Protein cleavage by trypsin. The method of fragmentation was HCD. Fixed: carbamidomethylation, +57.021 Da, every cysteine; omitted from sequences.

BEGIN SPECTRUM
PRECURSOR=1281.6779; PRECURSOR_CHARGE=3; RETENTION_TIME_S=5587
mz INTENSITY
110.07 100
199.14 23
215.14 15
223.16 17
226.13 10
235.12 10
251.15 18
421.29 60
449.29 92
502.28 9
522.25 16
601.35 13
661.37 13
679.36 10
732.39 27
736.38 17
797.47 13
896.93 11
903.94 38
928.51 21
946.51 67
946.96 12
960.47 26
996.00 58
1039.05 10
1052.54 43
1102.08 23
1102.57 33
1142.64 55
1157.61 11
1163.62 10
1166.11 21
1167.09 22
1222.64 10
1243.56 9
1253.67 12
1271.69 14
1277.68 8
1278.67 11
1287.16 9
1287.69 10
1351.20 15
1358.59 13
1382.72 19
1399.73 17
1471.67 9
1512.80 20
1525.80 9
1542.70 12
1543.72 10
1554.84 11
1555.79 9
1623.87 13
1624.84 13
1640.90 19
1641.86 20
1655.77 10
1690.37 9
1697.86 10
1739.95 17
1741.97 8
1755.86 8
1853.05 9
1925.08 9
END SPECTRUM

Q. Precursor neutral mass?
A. (m/z − 1.00728) × 3 = 3842.012 Da.

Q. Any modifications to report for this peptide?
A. None.

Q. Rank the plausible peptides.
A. {"VVLHPDFNIQNYNHDIALVQLQEPVPLGPHVMPV": "99%"}

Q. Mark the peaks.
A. 110.07 (imm. H) | 199.14 (b2) | 215.14 (y2) | 223.16 (internal LH-CO) | 235.12 (internal HP) | 251.15 (internal LH) | 421.29 (a4) | 449.29 (b4) | 502.28 (internal PLGPH) | 601.35 (internal PLGPHV) | 661.37 (b6) | 679.36 (y6) | 736.38 (y7) | 903.94 (b15++) | 946.51 (y9) | 960.47 (b16++) | 996.00 (b17++) | 1052.54 (b18++) | 1102.08 (b19++) | 1142.64 (y11) | 1163.62 (b10) | 1166.11 (b20++) | 1222.64 (b21++) | 1253.67 (y12-H2O) | 1271.69 (y12) | 1277.68 (b11) | 1351.20 (b23++) | 1382.72 (y13-NH3) | 1399.73 (y13) | 1512.80 (y14) | 1623.87 (y15-NH3) | 1640.90 (y15) | 1697.86 (y30++) | 1739.95 (y16) | 1853.05 (y17)

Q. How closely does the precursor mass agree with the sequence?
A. The deviation from the calculated m/z of 1281.6732 is +3.7 ppm.

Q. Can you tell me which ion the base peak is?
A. m/z 110.07 is due to imm. H, that is, the immonium ion of histidine.

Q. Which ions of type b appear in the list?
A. b2, b4, b6, b10, b11, b15, b16, b17, b18, b19, b20, b21 and b23.